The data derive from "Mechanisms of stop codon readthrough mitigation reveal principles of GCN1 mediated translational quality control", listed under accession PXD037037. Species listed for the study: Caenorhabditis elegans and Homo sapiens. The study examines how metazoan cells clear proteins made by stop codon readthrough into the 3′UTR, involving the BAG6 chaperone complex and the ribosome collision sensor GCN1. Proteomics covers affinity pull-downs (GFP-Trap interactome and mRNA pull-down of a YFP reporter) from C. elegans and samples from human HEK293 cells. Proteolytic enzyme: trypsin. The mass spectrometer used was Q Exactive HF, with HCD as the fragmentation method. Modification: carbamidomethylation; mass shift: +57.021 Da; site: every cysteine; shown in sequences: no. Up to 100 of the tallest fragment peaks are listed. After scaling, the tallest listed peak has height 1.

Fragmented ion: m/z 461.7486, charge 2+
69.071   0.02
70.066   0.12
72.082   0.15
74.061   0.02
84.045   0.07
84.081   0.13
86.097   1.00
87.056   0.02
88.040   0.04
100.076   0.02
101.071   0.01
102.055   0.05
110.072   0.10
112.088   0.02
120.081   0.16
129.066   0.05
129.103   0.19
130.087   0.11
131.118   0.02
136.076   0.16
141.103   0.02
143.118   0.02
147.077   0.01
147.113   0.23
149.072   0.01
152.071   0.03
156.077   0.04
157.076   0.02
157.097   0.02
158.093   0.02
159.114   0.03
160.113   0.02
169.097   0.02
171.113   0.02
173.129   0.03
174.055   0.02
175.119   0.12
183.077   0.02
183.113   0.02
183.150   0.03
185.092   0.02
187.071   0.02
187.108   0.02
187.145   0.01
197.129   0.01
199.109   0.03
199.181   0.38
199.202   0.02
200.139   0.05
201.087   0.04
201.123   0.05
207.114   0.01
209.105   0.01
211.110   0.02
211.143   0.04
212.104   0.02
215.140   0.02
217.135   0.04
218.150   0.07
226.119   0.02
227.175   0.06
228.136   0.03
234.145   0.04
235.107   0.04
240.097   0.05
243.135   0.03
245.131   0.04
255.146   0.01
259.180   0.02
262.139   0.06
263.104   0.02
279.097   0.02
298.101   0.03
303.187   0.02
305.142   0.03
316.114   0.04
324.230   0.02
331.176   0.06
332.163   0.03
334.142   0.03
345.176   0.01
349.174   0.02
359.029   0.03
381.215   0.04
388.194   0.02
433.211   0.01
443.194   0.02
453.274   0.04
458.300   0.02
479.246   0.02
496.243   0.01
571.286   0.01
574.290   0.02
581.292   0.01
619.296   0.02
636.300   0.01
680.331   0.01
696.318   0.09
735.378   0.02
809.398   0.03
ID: LIDFAESK (80%); alternatively other (20%)
Peak labels: 84.045 (immonium E-H2O), 84.081 (immonium K-NH3), 86.097 (immonium L/I), 88.040 (immonium D), 102.055 (immonium E), 120.081 (immonium F), 129.103 (y1-H2O), 130.087 (y1-NH3), 147.113 (y1), 183.077 (internal AE-H2O), 199.181 (a2), 201.087 (internal AE), 209.105 (y4-NH3++), 227.175 (b2), 234.145 (y2), 235.107 (internal DF-CO), 263.104 (internal DF), 334.142 (internal DFA), 345.176 (y3-H2O), 581.292 (y5), 696.318 (y6), 809.398 (y7)